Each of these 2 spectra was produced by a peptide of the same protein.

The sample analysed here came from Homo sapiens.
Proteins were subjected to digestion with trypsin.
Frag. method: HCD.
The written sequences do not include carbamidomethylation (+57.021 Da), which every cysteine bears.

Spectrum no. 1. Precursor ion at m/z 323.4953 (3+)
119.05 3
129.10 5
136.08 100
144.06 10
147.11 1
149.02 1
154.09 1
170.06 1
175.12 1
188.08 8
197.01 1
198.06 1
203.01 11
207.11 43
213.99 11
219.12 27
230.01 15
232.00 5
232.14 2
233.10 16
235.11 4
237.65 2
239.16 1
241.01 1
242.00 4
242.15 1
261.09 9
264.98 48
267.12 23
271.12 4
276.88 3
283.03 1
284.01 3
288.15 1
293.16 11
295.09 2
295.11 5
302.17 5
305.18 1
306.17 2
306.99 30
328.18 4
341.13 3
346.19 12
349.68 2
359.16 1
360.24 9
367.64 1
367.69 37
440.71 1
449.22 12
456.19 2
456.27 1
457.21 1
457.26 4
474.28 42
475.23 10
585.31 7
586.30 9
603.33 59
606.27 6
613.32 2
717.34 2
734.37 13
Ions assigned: y1+ (147.11), y3+ (360.24), y4+ (474.28), y4++ (237.65), y5+ (603.33), y5++ (302.17), y6+ (734.37), y6++ (367.69), y7++ (449.22), b2+ (235.11), y1-H2O+ (129.10), y4-H2O+ (456.27), y4-NH3+ (457.26), y5-H2O+ (585.31), y5-NH3+ (586.30), y5-H2O++ (293.16), y6-NH3+ (717.34), y7-NH3++ (440.71), a2+ (207.11), internal ME-CO (233.10), internal ME (261.09), internal YM-CO (267.12), internal YM (295.11), internal NGR (328.18), imm. Y (136.08)
Shortlist:
* AYMENGRK | near certain

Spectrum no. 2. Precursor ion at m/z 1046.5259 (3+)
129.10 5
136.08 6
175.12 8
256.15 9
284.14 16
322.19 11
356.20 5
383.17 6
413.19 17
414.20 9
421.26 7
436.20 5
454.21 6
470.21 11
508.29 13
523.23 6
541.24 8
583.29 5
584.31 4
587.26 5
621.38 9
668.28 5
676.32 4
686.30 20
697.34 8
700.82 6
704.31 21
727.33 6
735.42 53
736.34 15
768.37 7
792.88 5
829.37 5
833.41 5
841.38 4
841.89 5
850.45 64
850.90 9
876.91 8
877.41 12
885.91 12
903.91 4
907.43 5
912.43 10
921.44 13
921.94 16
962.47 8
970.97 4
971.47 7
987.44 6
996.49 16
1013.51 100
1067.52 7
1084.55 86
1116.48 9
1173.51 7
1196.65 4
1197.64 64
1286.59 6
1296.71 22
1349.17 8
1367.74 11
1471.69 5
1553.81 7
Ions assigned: y1+ (175.12), y2+ (322.19), y3+ (421.26), y4+ (508.29), y5+ (621.38), y6+ (735.42), y7+ (850.45), y8+ (1013.51), y9+ (1084.55), y10+ (1197.64), y11+ (1296.71), y12+ (1367.74), y14+ (1553.81), b4+ (383.17), b5+ (454.21), b6+ (541.24), b7+ (704.31), b9+ (987.44), b10+ (1116.48), b11+ (1173.51), b11++ (587.26), b12+ (1286.59), b13++ (700.82), b14++ (736.34), b15++ (792.88), b17++ (885.91), b18++ (921.44), b19++ (970.97), y7-NH3+ (833.41), y8-NH3+ (996.49), y9-NH3+ (1067.52), b5-H2O+ (436.20), b6-H2O+ (523.23), b7-H2O+ (686.30), b14-H2O++ (727.33), b16-H2O++ (841.38), b16-NH3++ (841.89), b17-H2O++ (876.91), b17-NH3++ (877.41), b18-H2O++ (912.43), b19-NH3++ (962.47), a7+ (676.32), internal PW-CO (256.15), internal PW (284.14), internal GLNA (356.20), internal PWE (413.19), internal PWEG (470.21), internal PWEGL (583.29), internal PWEGLN (697.34), imm. Y (136.08), b18++ isotope (921.94), b19++ isotope (971.47)
Shortlist:
* ASHSASYPWEGLNALDAAVLAYN(deam)NLSVFR | very likely

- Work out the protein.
  Xaa-Arg dipeptidase (PM20D2, Q8IYS1).

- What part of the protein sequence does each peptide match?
  ASHSASYPWEGLNALDAAVLAYNNLSVFR (214-242), AYMENGRK (326-333).

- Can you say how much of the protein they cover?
  Covered: 37 of 436 residues = 8%.